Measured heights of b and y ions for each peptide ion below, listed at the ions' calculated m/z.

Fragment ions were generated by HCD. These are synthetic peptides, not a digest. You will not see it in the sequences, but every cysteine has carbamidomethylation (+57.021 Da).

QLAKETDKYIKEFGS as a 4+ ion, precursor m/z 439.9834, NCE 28
106.050 100 y1
163.071 24 y2
242.150 6 b2
310.140 4 y3
313.187 4 b3
422.216 13 y7(2+)
439.182 3 y4
482.249 11 y12(3+)
486.263 12 y8(2+)
505.928 21 y13(3+)
539.282 10 b9(2+)
543.622 10 y14(3+)
543.777 13 y9(2+)
551.294 13 b14(3+)
567.277 48 y5
594.301 21 y10(2+)
595.824 6 b10(2+)
658.822 11 y11(2+)
680.361 30 y6
722.870 5 y12(2+)
786.399 3 b7
843.425 12 y7

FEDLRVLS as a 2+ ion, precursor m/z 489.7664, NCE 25
106.050 5 y1
219.134 5 y2
277.118 35 b2
331.169 2 b5(2+)
380.703 13 b6(2+)
392.145 8 b3
437.245 11 b7(2+)
474.303 7 y4
587.388 15 y5
661.330 7 b5
702.414 100 y6
760.399 26 b6
831.457 28 y7
873.483 10 b7

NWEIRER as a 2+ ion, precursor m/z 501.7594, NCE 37
175.119 100 y1
287.177 95 y4(2+)
301.130 39 b2
304.162 30 y2
351.698 16 y5(2+)
430.172 26 b3
444.738 57 y6(2+)
460.263 8 y3
543.256 1 b4
573.347 20 y4
699.357 16 b5
702.389 29 y5
828.400 14 b6
888.469 2 y6

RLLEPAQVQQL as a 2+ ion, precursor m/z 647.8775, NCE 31
132.102 6 y1
260.160 19 y2
270.192 2 b2
305.190 7 b5(2+)
340.708 9 b6(2+)
383.277 9 b3
388.219 7 y3
404.737 10 b7(2+)
454.272 11 b8(2+)
487.287 2 y4
512.319 62 b4
518.301 2 b9(2+)
582.330 11 b10(2+)
609.372 3 b5
680.409 34 b6
783.436 8 y7
808.468 100 b7
907.536 63 b8
1035.595 60 b9
1163.653 3 b10

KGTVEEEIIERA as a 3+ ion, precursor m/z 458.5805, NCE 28
244.645 12 y4(2+)
246.156 6 y2
287.171 1 b3
301.187 7 y5(2+)
375.199 46 y3
386.240 11 b4
387.187 3 b7(2+)
488.283 100 y4
515.282 15 b5
601.367 30 y5
644.325 21 b6
730.409 7 y6
773.368 48 b7
859.452 2 y7
886.452 12 b8

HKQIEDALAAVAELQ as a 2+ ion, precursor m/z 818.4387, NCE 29
147.076 86 y1
260.160 100 y2
266.161 8 b2
389.203 10 y3
394.220 4 b3
411.709 3 b7(2+)
460.240 21 y4
468.251 6 b8(2+)
503.769 39 b9(2+)
507.304 7 b4
539.288 96 b10(2+)
559.309 9 y5
588.822 53 b11(2+)
624.341 31 b12(2+)
630.346 5 y6
636.346 7 b5
688.862 34 b13(2+)
701.383 2 y7
745.404 6 b14(2+)
751.373 8 b6
822.410 9 b7
935.495 14 b8
1006.532 18 b9
1077.569 29 b10
1176.637 27 b11
1247.674 14 b12
1376.717 16 b13
1489.801 6 b14

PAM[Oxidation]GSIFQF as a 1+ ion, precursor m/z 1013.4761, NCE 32
169.097 30 b2
294.145 24 y2
316.133 95 b3
373.154 60 b4
460.186 100 b5
573.270 41 b6
720.339 20 b7
848.397 29 b8

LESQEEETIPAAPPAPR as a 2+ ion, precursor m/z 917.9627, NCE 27
243.134 5 b2
272.172 4 y2
330.166 1 b3
440.262 2 y4
458.225 2 b4
537.314 58 y5
587.267 4 b5
608.352 5 y6
679.389 2 y7
716.310 3 b6
776.441 100 y8
845.352 3 b7
889.525 7 y9
946.400 4 b8
990.573 8 y10
1059.484 4 b9
1119.616 6 y11
1248.658 6 y12
1377.701 4 y13

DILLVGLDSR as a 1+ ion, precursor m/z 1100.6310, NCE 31
175.119 12 y1
229.118 8 b2
262.151 100 y2
342.202 28 b3
377.178 4 y3
455.286 19 b4
547.283 4 y5
554.355 6 b5
611.376 8 b6
985.604 45 y9

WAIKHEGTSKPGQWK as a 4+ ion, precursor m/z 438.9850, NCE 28
147.113 13 y1
258.124 10 b2
308.166 67 y5(2+)
311.171 1 y8(3+)
333.192 9 y2
371.208 2 b3
372.214 4 y6(2+)
373.193 1 y10(3+)
383.206 2 b6(2+)
415.730 4 y7(2+)
418.879 10 y11(3+)
461.251 2 y3
461.577 20 y12(3+)
462.240 5 b8(2+)
466.253 9 y8(2+)
474.249 3 b13(3+)
494.764 25 y9(2+)
499.272 37 y13(3+)
518.272 19 y4
522.951 100 y14(3+)
536.276 23 b14(3+)
559.285 18 y10(2+)
569.804 4 b10(2+)
615.325 88 y5
618.330 6 b11(2+)
627.815 64 y11(2+)
691.862 24 y12(2+)
710.870 4 b13(2+)
743.420 2 y6
765.404 2 b6
822.426 2 b7
830.452 3 y7
988.521 4 y9
1117.564 2 y10